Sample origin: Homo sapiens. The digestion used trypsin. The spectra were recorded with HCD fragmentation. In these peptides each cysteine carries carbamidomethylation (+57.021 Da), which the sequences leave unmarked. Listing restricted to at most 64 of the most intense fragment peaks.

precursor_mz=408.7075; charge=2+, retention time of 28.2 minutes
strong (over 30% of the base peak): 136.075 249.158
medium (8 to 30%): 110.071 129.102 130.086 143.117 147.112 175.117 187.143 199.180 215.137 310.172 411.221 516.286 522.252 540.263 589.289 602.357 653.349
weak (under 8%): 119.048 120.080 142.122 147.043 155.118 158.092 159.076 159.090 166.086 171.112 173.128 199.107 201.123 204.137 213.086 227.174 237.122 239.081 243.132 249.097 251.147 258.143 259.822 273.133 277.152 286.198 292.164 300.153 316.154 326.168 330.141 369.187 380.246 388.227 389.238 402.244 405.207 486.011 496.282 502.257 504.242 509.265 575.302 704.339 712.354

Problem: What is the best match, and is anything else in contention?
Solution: YLETYK (prob. 99%)

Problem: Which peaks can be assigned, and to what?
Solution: y1-H2O at 129.102 | y1-NH3 at 130.086 | immonium Y at 136.075 | y1 at 147.112 | int LE-CO at 215.137 | int LE at 243.132 | a2 at 249.158 | b2 at 277.152 | y2-H2O at 292.164 | y2 at 310.172 | y3 at 411.221 | y4-H2O at 522.252 | y4 at 540.263 | y5 at 653.349

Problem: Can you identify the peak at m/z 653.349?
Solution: m/z 653.349, ion y5, the last 5 residues (LETYK), charge 1+.

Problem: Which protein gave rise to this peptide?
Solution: DNA excision repair protein ERCC-1 (ERCC1, P07992), residues 208 to 213.

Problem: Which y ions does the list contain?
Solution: y1, y2, y3, y4 and y5.

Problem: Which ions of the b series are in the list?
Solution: b2.